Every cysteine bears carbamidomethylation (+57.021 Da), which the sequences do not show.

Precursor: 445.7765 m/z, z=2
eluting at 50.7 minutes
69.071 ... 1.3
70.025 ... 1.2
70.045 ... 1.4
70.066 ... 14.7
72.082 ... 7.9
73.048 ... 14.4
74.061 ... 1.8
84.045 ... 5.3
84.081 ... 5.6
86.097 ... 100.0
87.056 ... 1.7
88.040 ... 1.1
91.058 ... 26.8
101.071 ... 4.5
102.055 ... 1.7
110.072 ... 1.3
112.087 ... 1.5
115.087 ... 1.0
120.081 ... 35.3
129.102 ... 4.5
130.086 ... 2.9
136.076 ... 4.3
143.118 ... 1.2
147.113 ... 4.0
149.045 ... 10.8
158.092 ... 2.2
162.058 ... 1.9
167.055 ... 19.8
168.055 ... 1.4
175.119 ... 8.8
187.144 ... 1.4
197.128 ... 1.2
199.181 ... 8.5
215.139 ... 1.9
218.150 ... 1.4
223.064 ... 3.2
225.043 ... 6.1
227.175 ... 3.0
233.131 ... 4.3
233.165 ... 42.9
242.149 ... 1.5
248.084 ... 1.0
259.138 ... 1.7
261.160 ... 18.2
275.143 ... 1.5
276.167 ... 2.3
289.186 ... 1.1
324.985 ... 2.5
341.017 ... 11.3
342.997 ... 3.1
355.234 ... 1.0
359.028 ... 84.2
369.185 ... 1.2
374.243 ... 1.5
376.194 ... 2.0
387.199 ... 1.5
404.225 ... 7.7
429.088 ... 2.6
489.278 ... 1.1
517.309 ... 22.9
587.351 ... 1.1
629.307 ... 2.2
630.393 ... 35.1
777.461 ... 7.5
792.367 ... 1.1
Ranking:
#1 LFILQTR (confidence 99%)
Mods: none; Formula: C42H71N11O10; Precursor mass error: -0.1 ppm; Intensity explained: 54%; Cleavages seen: 6 of 6; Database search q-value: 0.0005; Residues the ladder does not order: none
Ion assignments: 74.06 = T immonium | 84.05 = Q-NH3 immonium | 86.10 = L/I immonium | 101.07 = Q immonium | 112.09 = R-NH3 immonium | 120.08 = F immonium | 158.09 = y1-NH3 | 175.12 = y1 | 199.18 = IL-CO internal | 227.18 = IL internal | 233.17 = a2 | 242.15 = LQ internal | 259.14 = y2-NH3 | 261.16 = b2 | 276.17 = y2 | 355.23 = ILQ internal | 374.24 = b3 | 387.20 = y3-NH3 | 404.23 = y3 | 517.31 = y4 | 630.39 = y5 | 777.46 = y6

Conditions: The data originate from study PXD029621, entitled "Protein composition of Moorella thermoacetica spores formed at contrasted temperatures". The sample is from Moorella thermoacetica ATCC 39073. The study asks how sporulation temperature affects the structure and protein composition of Moorella thermoacetica spores. Spores were produced at the optimal (55 °C) or low-limit (45 °C) temperature, and total spore protein extracts were compared by label-free shotgun proteomics on three biological replicates per temperature. Spores lysed by bead beating, proteins given a short SDS-PAGE migration and in-gel trypsin digestion; nanoLC C18 75-min gradient on a Q Exactive Plus, data-dependent HCD, label-free spectral counting. Sample details: strain: ATCC 39073; material: spores; treatment: sporulation at 55 °C; medium: meat liver agar; extract: total spore protein extract. The proteins were cleaved with trypsin. Acquisition: HCD on Exactive Plus.